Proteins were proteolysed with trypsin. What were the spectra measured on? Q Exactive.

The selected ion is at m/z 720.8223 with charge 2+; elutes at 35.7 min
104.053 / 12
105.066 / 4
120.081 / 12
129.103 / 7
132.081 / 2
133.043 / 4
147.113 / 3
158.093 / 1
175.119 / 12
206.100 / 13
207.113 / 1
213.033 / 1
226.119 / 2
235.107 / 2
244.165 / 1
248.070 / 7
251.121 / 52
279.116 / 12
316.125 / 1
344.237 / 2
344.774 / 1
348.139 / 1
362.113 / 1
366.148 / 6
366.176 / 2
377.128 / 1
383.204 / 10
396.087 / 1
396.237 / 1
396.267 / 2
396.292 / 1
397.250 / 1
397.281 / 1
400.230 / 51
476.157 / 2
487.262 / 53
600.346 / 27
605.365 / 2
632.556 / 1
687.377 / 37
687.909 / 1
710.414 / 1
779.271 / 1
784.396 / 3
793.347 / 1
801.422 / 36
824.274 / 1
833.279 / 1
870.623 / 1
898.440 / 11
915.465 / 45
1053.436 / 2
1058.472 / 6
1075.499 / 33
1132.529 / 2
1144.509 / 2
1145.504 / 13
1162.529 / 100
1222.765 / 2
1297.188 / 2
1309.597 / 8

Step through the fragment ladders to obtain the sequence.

The precursor has m/z 720.8223 and charge 2+, which gives a neutral mass of 1439.630 Da.

Reading from the C-terminal end, the y series starts at water plus a proton (19.018):
y1 175.119: +156.101 = R
y3 400.230: +225.111 = a gap, perhaps P + Q
y4 487.262: +87.032 = S
y5 600.346: +113.084 = L/I
y6 687.377: +87.031 = S
y7 801.422: +114.045 = N
y8 915.465: +114.043 = N
y9 1075.499: +160.034 = C(+57.02)
y10 1162.529: +87.030 = S
y11 1309.597: +147.068 = F
From the last y ion to the intact peptide (MH+): 131.04 = M

b series read N-terminus first; origin at a proton (1.007):
b2 279.116: +278.109 = a gap, perhaps D + Y, or F + M
b3 366.148: +87.032 = S

These steps get as far as MFSC[Carbamidomethyl]NNSLS[225.111]R, leaving the gaps open. Mass does not tell L from I, so L stands for either.

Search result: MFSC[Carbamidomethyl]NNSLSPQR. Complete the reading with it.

The gap of 225.111 is PQ, calculated 225.111.
The whole peptide comes to 1439.629 Da, against 1439.630 measured.

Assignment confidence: confident, 99%
Fragment assignments: imm(M) = 104.053; imm(F) = 120.081; imm(C(cam)) = 133.043; y1-NH3 = 158.093; y1 = 175.119; int. FS-CO = 207.113; int. PQ = 226.119; int. FS = 235.107; int. SC[Carbamidomethyl] = 248.070; a2 = 251.121; b2 = 279.116; int. NNS = 316.125; b3-H2O = 348.139; int. SC[Carbamidomethyl]N = 362.113; b3 = 366.148; y3-NH3 = 383.204; y3 = 400.230; int. SC[Carbamidomethyl]NN = 476.157; y4 = 487.262; y5 = 600.346; y6 = 687.377; y7-NH3 = 784.396; y7 = 801.422; b7-NH3 = 824.274; y8-NH3 = 898.440; y8 = 915.465; y9-NH3 = 1058.472; y9 = 1075.499; y10-H2O = 1144.509; y10-NH3 = 1145.504; y10 = 1162.529; y11 = 1309.597